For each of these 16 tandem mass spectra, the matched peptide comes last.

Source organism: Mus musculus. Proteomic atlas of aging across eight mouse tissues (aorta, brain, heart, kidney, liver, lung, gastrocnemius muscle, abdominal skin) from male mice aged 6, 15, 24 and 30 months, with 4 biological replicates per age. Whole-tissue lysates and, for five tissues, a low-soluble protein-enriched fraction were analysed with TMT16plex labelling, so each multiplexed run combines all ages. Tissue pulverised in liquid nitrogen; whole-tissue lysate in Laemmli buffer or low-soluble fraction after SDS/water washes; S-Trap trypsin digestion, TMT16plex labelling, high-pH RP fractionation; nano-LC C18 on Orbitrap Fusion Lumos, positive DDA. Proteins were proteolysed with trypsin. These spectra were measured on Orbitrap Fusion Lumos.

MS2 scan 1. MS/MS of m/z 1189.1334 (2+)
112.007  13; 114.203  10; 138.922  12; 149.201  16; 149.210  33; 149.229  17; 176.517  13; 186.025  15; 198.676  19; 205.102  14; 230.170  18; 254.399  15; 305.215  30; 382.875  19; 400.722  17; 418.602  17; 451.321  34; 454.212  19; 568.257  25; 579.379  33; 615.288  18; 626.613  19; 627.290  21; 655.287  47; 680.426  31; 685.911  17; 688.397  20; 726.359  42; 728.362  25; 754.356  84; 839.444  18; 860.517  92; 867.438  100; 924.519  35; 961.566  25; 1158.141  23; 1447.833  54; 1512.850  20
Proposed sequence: [+304.2071]-C[+45.9877]NSVLPGFIATPM[+15.9949]TQK[+304.2071] (confidence 90%)
Observed mass: 2376.252 Da
Marked peaks: b(5) 867.438, y(5)-CH4SO 860.517, b(4) 754.356, b(3) 655.287, a(4) 726.359, y(5) 924.519, y(1) 451.321, y(2) 579.379, y(3) 680.426, whole tag 305.215, y(6)-CH4SO 961.566, b(2) 568.257, a(3) 627.290, b(1) 454.212, a(5) 839.444

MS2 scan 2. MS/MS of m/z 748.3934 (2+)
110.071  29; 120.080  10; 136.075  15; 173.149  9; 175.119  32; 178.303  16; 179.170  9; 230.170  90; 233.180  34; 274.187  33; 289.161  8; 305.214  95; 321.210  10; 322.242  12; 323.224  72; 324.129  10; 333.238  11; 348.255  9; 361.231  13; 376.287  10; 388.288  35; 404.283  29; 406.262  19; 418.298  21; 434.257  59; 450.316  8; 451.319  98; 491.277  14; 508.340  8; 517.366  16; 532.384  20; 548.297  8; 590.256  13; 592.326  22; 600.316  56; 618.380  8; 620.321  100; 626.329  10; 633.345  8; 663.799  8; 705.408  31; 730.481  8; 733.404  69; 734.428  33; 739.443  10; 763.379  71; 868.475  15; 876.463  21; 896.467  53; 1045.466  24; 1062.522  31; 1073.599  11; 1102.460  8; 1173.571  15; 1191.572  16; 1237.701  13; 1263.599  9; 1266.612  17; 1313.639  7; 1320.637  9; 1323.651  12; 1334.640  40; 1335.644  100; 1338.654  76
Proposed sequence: [+304.2071]-EGEIYC[+45.9877]K[+304.2071] (confidence 90%)
Observed mass: 1494.772 Da
Marked peaks: b(3) 620.321, y(1) 451.319, whole tag 305.214, y(3) 763.379, b(4) 733.404, b(1) 434.257, y(2) 600.316, b(5) 896.467, y(6) 1062.522, a(4) 705.408, b(6) 1045.466, a(3) 592.326, y(4) 876.463, a(1) 406.262, immonium Y 136.075, a(5) 868.475, b(2) 491.277

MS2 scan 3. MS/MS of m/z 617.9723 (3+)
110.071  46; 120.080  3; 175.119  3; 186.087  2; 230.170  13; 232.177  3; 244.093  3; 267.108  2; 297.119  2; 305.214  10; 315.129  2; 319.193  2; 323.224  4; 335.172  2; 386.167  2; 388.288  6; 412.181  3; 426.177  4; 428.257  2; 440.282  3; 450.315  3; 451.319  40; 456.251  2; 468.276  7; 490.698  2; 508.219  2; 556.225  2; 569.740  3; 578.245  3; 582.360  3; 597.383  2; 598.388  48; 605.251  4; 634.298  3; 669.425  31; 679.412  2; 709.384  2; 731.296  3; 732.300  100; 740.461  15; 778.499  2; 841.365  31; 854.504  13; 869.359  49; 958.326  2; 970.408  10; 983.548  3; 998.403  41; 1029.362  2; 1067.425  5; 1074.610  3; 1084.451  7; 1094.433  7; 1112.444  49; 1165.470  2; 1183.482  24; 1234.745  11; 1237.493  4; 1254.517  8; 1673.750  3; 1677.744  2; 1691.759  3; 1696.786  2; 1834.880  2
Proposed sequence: [+304.2071]-YC[+45.9877]DHENAAFK[+304.2071] (confidence 90%)
Observed mass: 1850.895 Da
Marked peaks: b(3) 732.300, b(4) 869.359, b(6) 1112.444, y(2) 598.388, immonium H 110.071, b(5) 998.403, y(1) 451.319, a(4) 841.365, y(3) 669.425, b(7) 1183.482, y(4) 740.461, y(5) 854.504, whole tag 305.214, a(5) 970.408, b(8) 1254.517, a(6) 1084.451, b(6)-H2O 1094.433, b(1) 468.276, b(8)-NH3 1237.493, b(4)-H2O++ 426.177, y(6) 983.548, a(1) 440.282, EN internal 244.093, immonium F 120.080, HE internal 267.108, ENA internal 315.129, b(7)-H2O 1165.470, b(5)-H2O++ 490.698, NA internal 186.087, ENA-H2O internal 297.119, ENAA internal 386.167

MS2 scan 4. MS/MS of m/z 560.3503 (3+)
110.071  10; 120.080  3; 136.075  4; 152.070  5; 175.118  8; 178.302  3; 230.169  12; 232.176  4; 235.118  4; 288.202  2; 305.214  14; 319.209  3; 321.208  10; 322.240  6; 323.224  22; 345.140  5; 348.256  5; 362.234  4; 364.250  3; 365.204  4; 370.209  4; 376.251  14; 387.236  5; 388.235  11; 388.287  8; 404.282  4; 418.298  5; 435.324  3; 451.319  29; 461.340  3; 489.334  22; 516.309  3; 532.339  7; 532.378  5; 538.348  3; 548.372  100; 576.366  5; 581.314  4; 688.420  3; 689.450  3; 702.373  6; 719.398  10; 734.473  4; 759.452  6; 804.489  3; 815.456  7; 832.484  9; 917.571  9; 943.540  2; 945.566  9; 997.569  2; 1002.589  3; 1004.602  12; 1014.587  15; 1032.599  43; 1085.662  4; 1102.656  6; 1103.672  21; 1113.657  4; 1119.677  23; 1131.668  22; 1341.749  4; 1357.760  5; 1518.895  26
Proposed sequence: (tmtpro)-REELLSVPK(tmtpro) (confidence 99%)
Molecular formula: C63[13C]14H133N15[15N]4O21 | Mass error: +1.0 ppm | Cleavages seen: 6 of 8 | Observed mass: 1678.029 Da | Residues the ladder does not order: R1-E3
Marked peaks: y(2) 548.372, b(6) 1032.599, y(1) 451.319, b(7) 1131.668, a(7) 1103.672, b(6)-H2O 1014.587, whole tag 305.214, a(6) 1004.602, b(3) 719.398, a(5) 917.571, b(5) 945.566, b(4) 832.484, b(4)-NH3 815.456, b(3)-NH3 702.373, b(7)-H2O 1113.657, y(4) 734.473, a(4) 804.489

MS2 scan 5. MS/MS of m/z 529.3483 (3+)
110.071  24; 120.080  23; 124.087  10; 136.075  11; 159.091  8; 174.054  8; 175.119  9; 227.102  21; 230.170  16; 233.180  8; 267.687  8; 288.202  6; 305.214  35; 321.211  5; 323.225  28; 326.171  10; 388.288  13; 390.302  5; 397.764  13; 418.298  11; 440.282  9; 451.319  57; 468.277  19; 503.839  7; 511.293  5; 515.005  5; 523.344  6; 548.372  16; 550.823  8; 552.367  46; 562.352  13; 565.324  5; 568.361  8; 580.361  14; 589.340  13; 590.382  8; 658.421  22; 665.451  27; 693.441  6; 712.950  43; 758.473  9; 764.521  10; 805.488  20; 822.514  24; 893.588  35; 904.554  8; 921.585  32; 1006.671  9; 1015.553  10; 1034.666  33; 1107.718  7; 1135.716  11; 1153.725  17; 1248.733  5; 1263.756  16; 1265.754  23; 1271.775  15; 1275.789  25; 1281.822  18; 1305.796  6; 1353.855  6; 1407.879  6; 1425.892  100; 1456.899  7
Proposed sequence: (tmtpro)-RTIFVLTK(tmtpro) (confidence 99%)
Molecular formula: C62[13C]14H130N14[15N]4O17 | Mass error: +1.2 ppm | Cleavages seen: 4 of 7 | Observed mass: 1585.023 Da | Residues the ladder does not order: R1-F4
Marked peaks: y(1) 451.319, y(2) 552.367, whole tag 305.214, a(5) 893.588, b(6) 1034.666, b(5) 921.585, y(3) 665.451, b(4) 822.514, immonium F 120.080, b(3)-NH3 658.421, b(4)-NH3 805.488, b(7) 1135.716, y(4) 764.521, a(6) 1006.671, b(5)-NH3 904.554, b(7)++ 568.361, y(7)-H2O 1107.718, y(6)-H2O++ 503.839, precursor-H2O+++ 523.344

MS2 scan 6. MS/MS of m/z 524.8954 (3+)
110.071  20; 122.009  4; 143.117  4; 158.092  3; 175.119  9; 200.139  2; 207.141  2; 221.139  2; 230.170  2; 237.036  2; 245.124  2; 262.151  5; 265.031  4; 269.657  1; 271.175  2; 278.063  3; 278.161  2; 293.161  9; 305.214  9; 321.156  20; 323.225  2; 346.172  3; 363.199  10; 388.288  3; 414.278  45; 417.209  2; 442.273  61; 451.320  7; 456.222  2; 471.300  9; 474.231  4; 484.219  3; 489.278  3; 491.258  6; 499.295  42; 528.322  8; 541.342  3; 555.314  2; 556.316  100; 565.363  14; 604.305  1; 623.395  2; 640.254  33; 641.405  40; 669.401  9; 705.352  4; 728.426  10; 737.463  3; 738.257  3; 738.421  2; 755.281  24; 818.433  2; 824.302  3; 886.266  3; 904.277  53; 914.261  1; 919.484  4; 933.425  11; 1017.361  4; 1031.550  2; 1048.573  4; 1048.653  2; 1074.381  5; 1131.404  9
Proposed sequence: [+304.2071]-HGGIC[+45.9877]DC[+45.9877]QTSR (confidence 90%)
Observed mass: 1571.664 Da
Marked peaks: b(3) 556.316, b(1) 442.273, y(7) 904.277, a(1) 414.278, b(2) 499.295, a(4) 641.405, y(5) 640.254, y(6) 755.281, immonium H 110.071, b(6) 933.425, y(3) 363.199, b(4) 669.401, a(2) 471.300, y(10) 1131.404, whole tag 305.214, y(1) 175.119, a(3) 528.322, y(4) 491.258, y(9) 1074.381, y(2) 262.151, y(8) 1017.361, C[+45.9877]D internal 265.031, y(4)-NH3 474.231, C[+45.9877]Q internal 278.063, y(3)-NH3 346.172, y(7)-H2O 886.266, y(6)-NH3 738.257, y(1)-NH3 158.092, y(2)-NH3 245.124, C[+45.9877]D-CO internal 237.036, b(3)-H2O++ 269.657

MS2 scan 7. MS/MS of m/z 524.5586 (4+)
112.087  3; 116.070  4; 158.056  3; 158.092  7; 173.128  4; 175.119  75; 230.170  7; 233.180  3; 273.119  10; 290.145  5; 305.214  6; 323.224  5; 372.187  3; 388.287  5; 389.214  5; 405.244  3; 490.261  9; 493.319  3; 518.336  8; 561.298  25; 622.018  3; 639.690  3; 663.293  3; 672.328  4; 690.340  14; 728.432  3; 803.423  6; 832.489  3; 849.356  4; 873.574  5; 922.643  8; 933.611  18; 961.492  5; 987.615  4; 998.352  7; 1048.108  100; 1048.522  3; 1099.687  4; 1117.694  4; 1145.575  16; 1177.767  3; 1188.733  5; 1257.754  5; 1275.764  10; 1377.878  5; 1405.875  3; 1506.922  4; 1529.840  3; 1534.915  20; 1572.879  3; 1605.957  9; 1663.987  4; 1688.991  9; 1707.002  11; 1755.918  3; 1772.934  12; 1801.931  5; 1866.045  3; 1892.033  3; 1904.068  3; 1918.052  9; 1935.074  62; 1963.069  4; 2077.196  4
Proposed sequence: (tmtpro)-GRK(tmtpro)PSASLEATVDR (confidence 99%)
Molecular formula: C77[13C]14H157N23[15N]4O28 | Mass error: +0.5 ppm | Cleavages seen: 11 of 13 | Observed mass: 2094.205 Da | Residues the ladder does not order: G1-R2, A6-S7
Marked peaks: precursor++ 1048.108, y(1) 175.119, y(5) 561.298, b(9) 1534.915, b(3)-NH3 933.611, y(11) 1145.575, y(6) 690.340, b(11) 1707.002, y(2)-NH3 273.119, b(7)-NH3 1275.764, b(11)-H2O 1688.991, b(10) 1605.957, y(4) 490.261, a(3) 922.643, b(2) 518.336, y(1)-NH3 158.092, whole tag 305.214, y(7) 803.423, b(6)-NH3 1188.733, y(2) 290.145, y(3) 389.214, a(8) 1377.878, y(9) 961.492, b(5)-NH3 1117.694, a(9) 1506.922, y(6)-H2O 672.328, immonium R-NH3 112.087, b(13)-NH3 1904.068, b(8) 1405.875, y(3)-NH3 372.187, y(10) 1048.522

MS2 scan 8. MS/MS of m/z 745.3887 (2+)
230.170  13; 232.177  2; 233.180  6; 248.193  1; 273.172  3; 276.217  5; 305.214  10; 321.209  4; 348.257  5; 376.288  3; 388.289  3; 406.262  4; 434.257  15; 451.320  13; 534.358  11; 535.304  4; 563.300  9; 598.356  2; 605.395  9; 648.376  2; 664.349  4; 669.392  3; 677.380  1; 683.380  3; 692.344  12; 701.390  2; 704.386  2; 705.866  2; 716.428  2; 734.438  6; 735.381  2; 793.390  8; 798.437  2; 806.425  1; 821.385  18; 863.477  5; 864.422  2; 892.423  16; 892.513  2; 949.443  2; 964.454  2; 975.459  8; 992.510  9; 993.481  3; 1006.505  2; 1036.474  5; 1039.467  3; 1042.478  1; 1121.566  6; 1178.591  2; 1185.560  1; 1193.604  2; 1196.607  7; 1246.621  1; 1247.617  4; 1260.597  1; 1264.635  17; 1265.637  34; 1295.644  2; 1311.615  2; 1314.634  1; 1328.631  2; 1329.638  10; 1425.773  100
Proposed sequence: (tmtpro)-EEEEAM(ox)K(tmtpro) (confidence 99%)
Molecular formula: C50[13C]14H106N10[15N]4O23S | Mass error: +0.1 ppm | Cleavages seen: 6 of 6 | Observed mass: 1488.763 Da | Residues the ladder does not order: none
Marked peaks: b(4) 821.385, b(5) 892.423, b(1) 434.257, y(1) 451.320, b(3) 692.344, y(2)-CH4SO 534.358, whole tag 305.214, b(2) 563.300, y(3)-CH4SO 605.395, a(4) 793.390, b(6)-CH4SO 975.459, y(4)-CH4SO 734.438, y(5)-CH4SO 863.477, a(3) 664.349, a(1) 406.262, a(2) 535.304, b(6) 1039.467, y(3) 669.392, y(2) 598.356, a(5) 864.422, y(4) 798.437

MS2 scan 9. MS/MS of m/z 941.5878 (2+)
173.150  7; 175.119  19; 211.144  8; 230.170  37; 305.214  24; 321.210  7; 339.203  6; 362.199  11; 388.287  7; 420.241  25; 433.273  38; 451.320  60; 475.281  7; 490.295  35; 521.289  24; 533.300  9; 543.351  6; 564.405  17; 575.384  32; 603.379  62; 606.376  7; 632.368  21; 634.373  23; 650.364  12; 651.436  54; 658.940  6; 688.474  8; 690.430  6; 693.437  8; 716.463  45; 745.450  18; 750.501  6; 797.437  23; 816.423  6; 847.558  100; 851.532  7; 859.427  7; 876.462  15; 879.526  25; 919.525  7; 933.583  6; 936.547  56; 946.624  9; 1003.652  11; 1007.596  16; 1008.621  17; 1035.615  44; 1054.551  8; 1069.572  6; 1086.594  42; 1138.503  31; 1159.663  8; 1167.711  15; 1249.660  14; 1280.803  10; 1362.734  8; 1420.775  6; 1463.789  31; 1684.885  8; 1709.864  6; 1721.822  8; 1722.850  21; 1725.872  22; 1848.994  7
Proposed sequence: (tmtpro)-QGLLYGVPVSLK(tmtpro) (confidence 99%)
Molecular formula: C76[13C]14H150N16[15N]4O22 | Mass error: +1.4 ppm | Cleavages seen: 11 of 11 | Observed mass: 1881.161 Da | Residues the ladder does not order: none
Marked peaks: y(5) 847.558, b(3) 603.379, y(1) 451.320, b(6) 936.547, y(3) 651.436, b(4) 716.463, b(7) 1035.615, b(1) 433.273, b(2) 490.295, a(3) 575.384, b(5) 879.526, whole tag 305.214, y(2) 564.405, y(7) 1003.652, y(6) 946.624, b(6)-NH3 919.525, a(5) 851.532, y(4) 750.501

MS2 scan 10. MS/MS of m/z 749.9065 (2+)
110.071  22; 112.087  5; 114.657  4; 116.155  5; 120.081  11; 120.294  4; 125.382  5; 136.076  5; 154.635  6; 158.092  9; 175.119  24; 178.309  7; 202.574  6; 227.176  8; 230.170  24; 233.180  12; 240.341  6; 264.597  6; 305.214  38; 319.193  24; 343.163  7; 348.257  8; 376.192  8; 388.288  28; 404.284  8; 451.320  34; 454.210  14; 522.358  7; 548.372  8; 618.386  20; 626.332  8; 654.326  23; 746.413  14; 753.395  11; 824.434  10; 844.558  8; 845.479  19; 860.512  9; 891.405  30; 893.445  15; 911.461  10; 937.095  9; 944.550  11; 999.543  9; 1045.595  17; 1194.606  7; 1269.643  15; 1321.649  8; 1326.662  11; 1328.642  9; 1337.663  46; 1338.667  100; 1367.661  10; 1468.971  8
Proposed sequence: [+304.2071]-C[+45.9877]TVVASVLGSGR (confidence 90%)
Observed mass: 1497.798 Da
Marked peaks: whole tag 305.214, y(1) 175.119, b(3) 654.326, y(9) 845.479, y(11) 1045.595, b(6)-H2O 893.445, y(8) 746.413, b(1) 454.210, b(4) 753.395, y(10) 944.550, b(5) 824.434, b(6) 911.461, y(1)-NH3 158.092, y(4) 376.192, a(3) 626.332, immonium R-NH3 112.087

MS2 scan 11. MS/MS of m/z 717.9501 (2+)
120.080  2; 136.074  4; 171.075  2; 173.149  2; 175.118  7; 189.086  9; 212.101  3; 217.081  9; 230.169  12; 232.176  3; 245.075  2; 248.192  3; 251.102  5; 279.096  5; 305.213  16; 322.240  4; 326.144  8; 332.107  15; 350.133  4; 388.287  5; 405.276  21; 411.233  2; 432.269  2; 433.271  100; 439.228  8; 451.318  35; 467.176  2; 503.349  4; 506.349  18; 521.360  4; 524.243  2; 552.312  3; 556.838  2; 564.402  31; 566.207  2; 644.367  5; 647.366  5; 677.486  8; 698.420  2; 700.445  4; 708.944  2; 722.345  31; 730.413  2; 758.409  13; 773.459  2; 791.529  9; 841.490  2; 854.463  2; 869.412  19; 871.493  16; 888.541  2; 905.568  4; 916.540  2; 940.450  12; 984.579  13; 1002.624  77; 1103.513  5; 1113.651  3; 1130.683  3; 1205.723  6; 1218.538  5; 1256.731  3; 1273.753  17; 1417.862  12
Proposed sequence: (tmtpro)-QPNNILK(tmtpro) (confidence 99%)
Molecular formula: C52[13C]14H113N13[15N]4O17 | Mass error: +0.4 ppm | Cleavages seen: 6 of 6 | Observed mass: 1433.886 Da | Residues the ladder does not order: none
Marked peaks: b(1) 433.271, y(6) 1002.624, y(1) 451.318, y(2) 564.402, a(1) 405.276, whole tag 305.213, b(5) 871.493, b(4) 758.409, b(6) 984.579, y(4) 791.529, PNNI internal 439.228, y(3) 677.486, PNN internal 326.144, b(3) 644.367, y(5) 905.568, PN internal 212.101, PNNIL internal 552.312, precursor-H2O++ 708.944, a(4) 730.413, y(5)-NH3 888.541, b(5)-NH3 854.463

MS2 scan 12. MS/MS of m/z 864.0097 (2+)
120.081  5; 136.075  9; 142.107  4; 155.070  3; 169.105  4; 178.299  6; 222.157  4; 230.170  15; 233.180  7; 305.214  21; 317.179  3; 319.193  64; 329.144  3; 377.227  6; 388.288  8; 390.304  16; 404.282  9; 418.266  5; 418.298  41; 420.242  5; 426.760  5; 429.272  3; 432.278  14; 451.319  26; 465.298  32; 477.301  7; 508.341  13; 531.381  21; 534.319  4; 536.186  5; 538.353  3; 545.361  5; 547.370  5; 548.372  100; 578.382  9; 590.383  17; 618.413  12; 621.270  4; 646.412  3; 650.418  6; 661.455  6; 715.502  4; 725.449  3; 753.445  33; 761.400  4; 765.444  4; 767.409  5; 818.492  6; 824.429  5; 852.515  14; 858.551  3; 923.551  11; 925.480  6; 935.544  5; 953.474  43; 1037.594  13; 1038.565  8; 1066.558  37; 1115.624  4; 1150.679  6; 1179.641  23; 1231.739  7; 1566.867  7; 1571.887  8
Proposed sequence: [+304.2071]-ILSC[+45.9877]GELIPK[+304.2071] (confidence 90%)
Observed mass: 1726.005 Da
Marked peaks: y(2) 548.372, b(6) 953.474, b(1) 418.298, b(7) 1066.558, y(1) 451.319, b(8) 1179.641, b(2) 531.381, whole tag 305.214, a(1) 390.304, b(3) 618.413, a(7) 1038.565, y(3) 661.455, a(6) 925.480, b(5) 824.429, b(4) 767.409

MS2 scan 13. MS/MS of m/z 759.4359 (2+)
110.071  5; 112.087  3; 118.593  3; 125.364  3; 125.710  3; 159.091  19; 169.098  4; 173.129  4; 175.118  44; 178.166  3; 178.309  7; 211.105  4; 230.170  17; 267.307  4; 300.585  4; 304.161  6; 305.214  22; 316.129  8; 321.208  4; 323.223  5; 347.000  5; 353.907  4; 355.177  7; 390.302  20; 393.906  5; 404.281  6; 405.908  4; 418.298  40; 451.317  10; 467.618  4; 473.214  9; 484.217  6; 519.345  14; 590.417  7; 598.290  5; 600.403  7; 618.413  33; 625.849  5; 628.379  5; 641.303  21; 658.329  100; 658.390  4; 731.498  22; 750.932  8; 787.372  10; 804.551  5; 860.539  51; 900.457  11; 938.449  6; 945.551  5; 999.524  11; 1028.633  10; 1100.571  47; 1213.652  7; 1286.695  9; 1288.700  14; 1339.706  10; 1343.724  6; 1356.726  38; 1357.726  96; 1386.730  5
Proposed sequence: (tmtpro)-LTVIEPAWER (confidence 99%)
Molecular formula: C64[13C]7H113N15[15N]2O19 | Mass error: -0.1 ppm | Cleavages seen: 8 of 9 | Observed mass: 1516.857 Da | Residues the ladder does not order: P6-A7
Marked peaks: y(5) 658.329, b(5) 860.539, y(9) 1100.571, y(1) 175.118, b(1) 418.298, b(3) 618.413, whole tag 305.214, b(4) 731.498, y(5)-NH3 641.303, a(1) 390.302, immonium W 159.091, b(2) 519.345, y(7) 900.457, y(8) 999.524, y(6) 787.372, b(7) 1028.633, y(3)-NH3 473.214, WE internal 316.129, b(3)-H2O 600.403, a(3) 590.417, PAW internal 355.177, EPAW internal 484.217, y(2) 304.161, PA internal 169.098, immonium R-NH3 112.087

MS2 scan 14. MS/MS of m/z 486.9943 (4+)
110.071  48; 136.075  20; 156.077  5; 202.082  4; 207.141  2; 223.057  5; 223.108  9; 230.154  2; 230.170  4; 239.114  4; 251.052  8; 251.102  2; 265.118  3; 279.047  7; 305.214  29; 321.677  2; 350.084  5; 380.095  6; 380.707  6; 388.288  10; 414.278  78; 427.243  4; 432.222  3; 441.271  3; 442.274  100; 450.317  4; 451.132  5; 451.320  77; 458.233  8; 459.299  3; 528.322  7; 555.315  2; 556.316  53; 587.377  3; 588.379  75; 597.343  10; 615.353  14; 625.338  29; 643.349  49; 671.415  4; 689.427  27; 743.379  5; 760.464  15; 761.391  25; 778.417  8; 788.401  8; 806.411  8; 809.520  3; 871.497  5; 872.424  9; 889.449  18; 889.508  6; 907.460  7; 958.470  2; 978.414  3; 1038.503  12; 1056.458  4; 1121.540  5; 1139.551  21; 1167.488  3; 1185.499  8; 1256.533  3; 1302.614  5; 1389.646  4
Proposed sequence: [+304.2071]-HNSYTC[+45.9877]EATHK[+304.2071] (confidence 90%)
Observed mass: 1943.948 Da
Marked peaks: b(1) 442.274, a(1) 414.278, y(1) 451.320, y(2) 588.379, b(2) 556.316, b(3) 643.349, immonium H 110.071, b(3)-H2O 625.338, whole tag 305.214, y(3) 689.427, y(7) 1139.551, immonium Y 136.075, b(5)-H2O 889.449, y(4) 760.464, a(3) 615.353, y(6) 1038.503, SY-CO internal 223.108, TC[+45.9877] internal 251.052, b(7) 1185.499, a(4) 778.417, b(4)-H2O 788.401, b(4) 806.411, b(5) 907.460, C[+45.9877]E internal 279.047, a(2) 528.322, TC[+45.9877]E internal 380.095, y(5) 889.508, TC[+45.9877]-CO internal 223.057, y(8) 1302.614, C[+45.9877]EA internal 350.084, y(5)-H2O 871.497, TC[+45.9877]EA internal 451.132, y(7)-H2O 1121.540, TH internal 239.114, NS internal 202.082, y(3)-H2O 671.415, y(9) 1389.646, b(6) 1056.458, b(7)-H2O 1167.488, YT internal 265.118, b(8) 1256.533, SY internal 251.102

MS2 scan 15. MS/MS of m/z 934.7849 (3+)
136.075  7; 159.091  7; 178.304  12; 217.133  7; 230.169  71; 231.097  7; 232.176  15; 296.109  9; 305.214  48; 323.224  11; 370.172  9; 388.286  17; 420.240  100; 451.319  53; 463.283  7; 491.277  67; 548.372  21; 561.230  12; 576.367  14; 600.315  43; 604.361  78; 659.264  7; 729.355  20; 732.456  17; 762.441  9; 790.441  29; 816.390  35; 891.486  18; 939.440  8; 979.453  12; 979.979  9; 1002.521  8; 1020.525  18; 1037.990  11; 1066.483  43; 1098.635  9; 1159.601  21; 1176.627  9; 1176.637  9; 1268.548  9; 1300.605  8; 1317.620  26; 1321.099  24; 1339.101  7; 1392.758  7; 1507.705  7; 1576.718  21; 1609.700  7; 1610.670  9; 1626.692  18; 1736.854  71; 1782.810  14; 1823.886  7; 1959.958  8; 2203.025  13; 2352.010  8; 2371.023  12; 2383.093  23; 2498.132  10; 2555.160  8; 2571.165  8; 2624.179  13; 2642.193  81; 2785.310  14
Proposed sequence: [+304.2071]-DAIWTERPFNSDSYSEC[+45.9877]K[+304.2071] (confidence 90%)
Observed mass: 2801.333 Da
Marked peaks: b(1) 420.240, b(3) 604.361, b(12) 1736.854, b(2) 491.277, y(1) 451.319, whole tag 305.214, y(2) 600.315, y(6) 1066.483, y(4) 816.390, b(4) 790.441, y(17) 2383.093, b(7)-NH3 1159.601, y(3) 729.355, y(11) 1626.692, b(6) 1020.525, b(5) 891.486, a(3) 576.367, y(12) 1782.810, b(16) 2203.025, PFNSD internal 561.230, y(5) 979.453, a(4) 762.441, b(7) 1176.637, y(8) 1268.548, b(17) 2352.010, b(6)-H2O 1002.521, immonium Y 136.075, b(13) 1823.886, TE internal 231.097, immonium W 159.091, a(2) 463.283

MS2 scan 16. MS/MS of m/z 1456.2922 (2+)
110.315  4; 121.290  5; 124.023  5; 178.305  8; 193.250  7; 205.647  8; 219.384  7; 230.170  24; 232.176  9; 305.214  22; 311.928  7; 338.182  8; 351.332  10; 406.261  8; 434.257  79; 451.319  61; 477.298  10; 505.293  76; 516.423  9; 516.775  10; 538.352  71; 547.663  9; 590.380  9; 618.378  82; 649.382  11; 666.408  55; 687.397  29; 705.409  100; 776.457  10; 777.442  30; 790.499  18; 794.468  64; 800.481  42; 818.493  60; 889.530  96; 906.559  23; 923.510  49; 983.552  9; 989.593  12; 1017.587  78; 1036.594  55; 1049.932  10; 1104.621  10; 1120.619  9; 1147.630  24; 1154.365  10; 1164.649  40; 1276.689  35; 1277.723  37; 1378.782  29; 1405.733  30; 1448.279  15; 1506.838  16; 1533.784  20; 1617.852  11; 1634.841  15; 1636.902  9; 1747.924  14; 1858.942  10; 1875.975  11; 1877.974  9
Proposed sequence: (tmtpro)-EALSLAQMQEQTLQLEQQSK(tmtpro) (confidence 99%)
Molecular formula: C112[13C]14H213N29[15N]4O42S | Mass error: +2.8 ppm | Cleavages seen: 18 of 19 | Observed mass: 2910.570 Da | Residues the ladder does not order: M8-Q9
Marked peaks: b(4) 705.409, b(6) 889.530, b(3) 618.378, b(1) 434.257, b(7) 1017.587, b(2) 505.293, y(2) 538.352, y(4) 794.468, y(1) 451.319, b(5) 818.493, y(3) 666.408, y(6) 1036.594, y(5) 923.510, b(5)-H2O 800.481, y(7) 1164.649, b(9) 1276.689, y(4)-NH3 777.442, b(10) 1405.733, y(9) 1378.782, b(4)-H2O 687.397, y(7)-NH3 1147.630, whole tag 305.214, b(11) 1533.784, a(5) 790.499, y(10) 1506.838, b(12) 1634.841, b(13) 1747.924, a(7) 989.593, y(3)-NH3 649.382, b(14) 1875.975, y(4)-H2O 776.457, a(2) 477.298, b(14)-NH3 1858.942, a(3) 590.380, a(1) 406.261